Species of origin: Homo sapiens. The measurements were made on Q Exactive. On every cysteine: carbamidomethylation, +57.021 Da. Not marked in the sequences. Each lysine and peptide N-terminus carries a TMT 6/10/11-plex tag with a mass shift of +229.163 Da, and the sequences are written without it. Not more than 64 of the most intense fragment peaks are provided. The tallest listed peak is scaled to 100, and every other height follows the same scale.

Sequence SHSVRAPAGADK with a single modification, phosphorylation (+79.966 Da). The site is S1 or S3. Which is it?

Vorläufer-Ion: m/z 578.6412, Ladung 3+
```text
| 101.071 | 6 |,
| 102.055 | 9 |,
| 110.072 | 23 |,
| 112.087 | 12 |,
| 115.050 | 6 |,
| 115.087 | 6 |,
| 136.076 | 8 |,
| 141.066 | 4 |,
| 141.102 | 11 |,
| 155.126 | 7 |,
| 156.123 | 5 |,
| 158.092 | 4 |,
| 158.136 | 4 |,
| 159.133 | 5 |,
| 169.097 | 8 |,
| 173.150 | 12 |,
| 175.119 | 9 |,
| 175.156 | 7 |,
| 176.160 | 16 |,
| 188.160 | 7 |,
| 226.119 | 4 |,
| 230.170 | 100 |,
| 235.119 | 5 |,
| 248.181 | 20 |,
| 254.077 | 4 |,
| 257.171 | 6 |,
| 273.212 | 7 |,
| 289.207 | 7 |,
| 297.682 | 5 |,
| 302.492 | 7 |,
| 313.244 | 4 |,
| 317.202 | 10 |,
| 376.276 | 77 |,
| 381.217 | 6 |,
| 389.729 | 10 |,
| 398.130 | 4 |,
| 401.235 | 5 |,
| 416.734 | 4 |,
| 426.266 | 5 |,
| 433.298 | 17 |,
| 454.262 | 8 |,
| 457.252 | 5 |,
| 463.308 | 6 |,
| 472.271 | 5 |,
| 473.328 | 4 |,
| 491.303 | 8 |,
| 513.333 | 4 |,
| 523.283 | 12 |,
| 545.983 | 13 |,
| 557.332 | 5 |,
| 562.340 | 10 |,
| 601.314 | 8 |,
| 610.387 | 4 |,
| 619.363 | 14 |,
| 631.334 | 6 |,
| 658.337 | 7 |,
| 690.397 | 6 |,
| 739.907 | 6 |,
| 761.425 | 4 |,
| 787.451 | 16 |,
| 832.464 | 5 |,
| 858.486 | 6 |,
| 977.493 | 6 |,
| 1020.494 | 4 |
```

The peptide is SHS[Phospho]VRAPAGADK; the site is S3. Agreement with b1 at 317.202 and b2 at 454.262 is found for S3 but not for S1.

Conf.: 0.99
Fragment assignments: 230.17 = cleaved tag; 376.28 = y1; 110.07 = immonium H; 787.45 = y6; 619.36 = y4; 545.98 = precursor-H3PO4+++; 523.28 = b3-H3PO4; 112.09 = immonium R-NH3; 389.73 = b5-H3PO4++; 317.20 = b1; 562.34 = y3; 454.26 = b2; 491.30 = y2; 289.21 = a1; 858.49 = y7; 690.40 = y5; 557.33 = y9++; 426.27 = a2; 226.12 = int. PAG